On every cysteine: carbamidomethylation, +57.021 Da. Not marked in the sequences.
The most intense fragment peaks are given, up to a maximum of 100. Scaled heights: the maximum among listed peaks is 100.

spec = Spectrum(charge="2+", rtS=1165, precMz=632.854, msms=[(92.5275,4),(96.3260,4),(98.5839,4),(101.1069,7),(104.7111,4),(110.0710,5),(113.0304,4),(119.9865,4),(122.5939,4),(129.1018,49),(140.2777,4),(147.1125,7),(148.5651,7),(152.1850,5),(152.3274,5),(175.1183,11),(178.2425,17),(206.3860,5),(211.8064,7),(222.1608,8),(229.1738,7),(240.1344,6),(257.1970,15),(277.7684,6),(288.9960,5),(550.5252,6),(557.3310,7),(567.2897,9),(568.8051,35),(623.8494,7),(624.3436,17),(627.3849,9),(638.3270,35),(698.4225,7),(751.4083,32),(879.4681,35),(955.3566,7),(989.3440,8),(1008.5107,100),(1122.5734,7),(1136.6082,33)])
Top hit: KKEQLATQYR, probability 0.99
Formula: C55H93N17O17 | Monoisotopic mass: 1263.6935 Da | Explained intensity: 63% | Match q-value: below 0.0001 | Order not shown by the fragments: T7-Y9
Peak assignments: 101.1069 [a1], 175.1183 [y1], 257.1970 [b2], 567.2897 [y4], 568.8051 [y9^2+], 623.8494 [p-H2O^2+], 624.3436 [p-NH3^2+], 627.3849 [b5], 638.3270 [y5], 698.4225 [b6], 751.4083 [y6], 879.4681 [y7], 1008.5107 [y8], 1136.6082 [y9]

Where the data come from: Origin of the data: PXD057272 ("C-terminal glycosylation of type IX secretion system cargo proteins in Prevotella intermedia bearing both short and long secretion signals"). The material is from Prevotella intermedia ATCC 25611 = DSM 20706. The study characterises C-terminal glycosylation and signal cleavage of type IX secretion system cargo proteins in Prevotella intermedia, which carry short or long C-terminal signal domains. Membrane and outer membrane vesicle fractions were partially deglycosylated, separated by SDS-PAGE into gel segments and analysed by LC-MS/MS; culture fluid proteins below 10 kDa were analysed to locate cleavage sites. Cleavage enzyme: trypsin. The instrument in this experiment was Orbitrap Fusion Lumos.